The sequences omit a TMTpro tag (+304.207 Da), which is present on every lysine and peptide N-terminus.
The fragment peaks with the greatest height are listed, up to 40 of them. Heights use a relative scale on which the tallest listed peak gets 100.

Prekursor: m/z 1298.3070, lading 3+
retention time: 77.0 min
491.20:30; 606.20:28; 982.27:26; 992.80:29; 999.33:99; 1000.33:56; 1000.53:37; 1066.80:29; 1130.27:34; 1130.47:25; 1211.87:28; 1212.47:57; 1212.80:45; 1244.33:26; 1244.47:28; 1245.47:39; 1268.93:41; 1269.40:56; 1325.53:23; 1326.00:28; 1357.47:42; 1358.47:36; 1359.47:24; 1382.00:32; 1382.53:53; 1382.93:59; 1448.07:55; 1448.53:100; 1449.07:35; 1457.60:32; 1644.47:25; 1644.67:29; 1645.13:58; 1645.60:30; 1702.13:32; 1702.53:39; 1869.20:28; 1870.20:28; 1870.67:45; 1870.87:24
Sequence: ADN[Deamidated]NFNKEQQNAFYEILNMPNLNEEQR - 45%; alternatively ADNNFNKEQQN[Deamidated]AFYEILNMPNLNEEQR - 10%; alternatively ADNN[Deamidated]FNKEQQNAFYEILNMPNLNEEQR - 5%; alternatively ADNNFN[Deamidated]KEQQNAFYEILNMPNLNEEQR - 5%
Observed mass: 3891.899 Da
Peak identities for the first candidate: 491.20 = b2+, 606.20 = b3+, 992.80 = b12++, 999.33 = y8+, 1000.33 = y8+ 13C, 1130.27 = y9+, 1212.47 = b15++, 1244.47 = y10+, 1268.93 = b16++, 1325.53 = b17++, 1357.47 = y11+, 1358.47 = y11+ 13C, 1382.53 = b18++, 1448.07 = b19++, 1644.67 = y24++, 1702.13 = y25++

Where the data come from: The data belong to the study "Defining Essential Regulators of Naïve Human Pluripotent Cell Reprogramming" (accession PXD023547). The specimen is from Homo sapiens. Recorded for this sample: material: pluripotent stem cell chromatin; extract: anti-PCGF3+5 chromatin immunoprecipitation (RIME). Cleaved with trypsin. For these measurements the instrument was Orbitrap Fusion Lumos and fragmentation was done by CID. Fragments were measured at unit resolution, so match them within 0.5 m/z.